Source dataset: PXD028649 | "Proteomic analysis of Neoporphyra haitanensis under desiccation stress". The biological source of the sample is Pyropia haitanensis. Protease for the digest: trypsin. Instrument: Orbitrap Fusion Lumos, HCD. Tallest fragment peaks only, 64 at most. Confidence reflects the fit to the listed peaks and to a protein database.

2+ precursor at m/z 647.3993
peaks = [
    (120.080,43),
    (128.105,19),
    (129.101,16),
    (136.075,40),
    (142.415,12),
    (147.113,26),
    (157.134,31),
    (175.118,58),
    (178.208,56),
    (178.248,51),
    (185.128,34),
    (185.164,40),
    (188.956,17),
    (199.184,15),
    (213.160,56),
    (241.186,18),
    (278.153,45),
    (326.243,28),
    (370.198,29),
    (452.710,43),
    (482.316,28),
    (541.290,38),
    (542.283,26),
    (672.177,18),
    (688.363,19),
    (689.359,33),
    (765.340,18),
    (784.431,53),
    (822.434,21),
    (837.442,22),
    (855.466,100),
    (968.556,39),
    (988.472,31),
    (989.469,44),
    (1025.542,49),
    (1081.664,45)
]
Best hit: LVLIASNTPPLR (confidence 0.99)
Formula: C59H104N16O16 | Theoretical neutral mass: 1292.7816 Da | Precursor error: +1.9 ppm | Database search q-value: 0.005 | Source protein: Uncharacterized protein (I4F81_012723, A0ACC3CK20) | Observed mass: 1292.784 Da
Peak assignments: 855.466 (y8) | 175.118 (y1) | 213.160 (b2) | 784.431 (y7) | 185.164 (a2) | 968.556 (y9) | 326.243 (b3) | 482.316 (y4)